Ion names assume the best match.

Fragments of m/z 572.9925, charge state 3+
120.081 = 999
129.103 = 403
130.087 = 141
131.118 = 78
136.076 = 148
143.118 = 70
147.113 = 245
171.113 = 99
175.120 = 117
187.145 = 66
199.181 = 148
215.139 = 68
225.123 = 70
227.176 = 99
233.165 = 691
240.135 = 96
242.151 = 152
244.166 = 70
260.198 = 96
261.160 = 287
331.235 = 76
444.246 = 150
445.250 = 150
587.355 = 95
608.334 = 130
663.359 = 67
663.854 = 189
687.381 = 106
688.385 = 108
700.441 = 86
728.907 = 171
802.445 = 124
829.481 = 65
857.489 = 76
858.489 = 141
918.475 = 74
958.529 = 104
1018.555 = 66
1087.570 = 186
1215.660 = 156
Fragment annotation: {"y1 +K": 147.113, "y2 +L": 260.198, "y3 +A": 331.235, "y5 +QQ": 587.355, "y6 +L": 700.441, "y7 +E": 829.481, "y8 +E": 958.529, "y9 +E": 1087.570, "y10 +K": 1215.660, "y10++": 608.334, "y12++ +IQ": 728.907, "y13++ +F": 802.445, "b2 +LF": 261.160, "y1-H2O": 129.103, "y1-NH3": 130.087, "y11-H2O++": 663.359, "y11-NH3++": 663.854, "a2": 233.165, "int IQ": 242.151, "Imm-F": 120.081}
Candidate: LFIQKEEELQQALK, very strong
PTMs: none
Error: +5.8 ppm
Share of listed intensity explained: 69%
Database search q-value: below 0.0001
Organism: Mus musculus
Observed mass: 1715.956 Da
Residues whose order the peaks leave open: I3-Q4

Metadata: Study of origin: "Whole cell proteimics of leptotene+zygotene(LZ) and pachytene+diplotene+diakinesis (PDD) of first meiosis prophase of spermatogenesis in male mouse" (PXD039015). The sample material stems from Mus musculus. Proteins were subjected to digestion with trypsin. These are HCD spectra acquired on Q Exactive Plus.